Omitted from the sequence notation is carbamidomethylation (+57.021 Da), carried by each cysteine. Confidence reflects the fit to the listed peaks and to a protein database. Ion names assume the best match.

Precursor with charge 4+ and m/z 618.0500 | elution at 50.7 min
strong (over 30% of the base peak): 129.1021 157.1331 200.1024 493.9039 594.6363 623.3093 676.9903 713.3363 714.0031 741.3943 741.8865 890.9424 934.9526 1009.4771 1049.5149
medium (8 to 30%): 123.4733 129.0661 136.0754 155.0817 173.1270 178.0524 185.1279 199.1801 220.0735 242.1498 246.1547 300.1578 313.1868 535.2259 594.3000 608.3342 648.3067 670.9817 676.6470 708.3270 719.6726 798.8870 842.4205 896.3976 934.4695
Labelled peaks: 246.1547 y2, 535.2259 y4, 648.3067 y5, 741.3943 y12²⁺, 842.4205 y14²⁺, 890.9424 y15²⁺, 594.3000 y15³⁺, 934.4695 y16²⁺, 623.3093 y16³⁺, 676.6470 y17³⁺, 719.6726 y18³⁺, 129.0661 b2, 200.1024 b3, 313.1868 b4, 242.1498 int. GAL, 136.0754 imm(Y)
Proposed sequence: AGALQ[Deamidated]CSPSDAYTKKELIECAR (55%); or AGALQCSPSDAYTKKELIECAR picked at isotope +1 (40%)
The extra dalton could be deamidation or an isotope peak.
Observed mass: 2468.171 Da

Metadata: The material is from Homo sapiens. Conditions of this sample: clinical group: acute myeloid leukemia; method: Q Exactive LC-MS/MS. Proteins were subjected to digestion with trypsin. Fragmentation technique: HCD.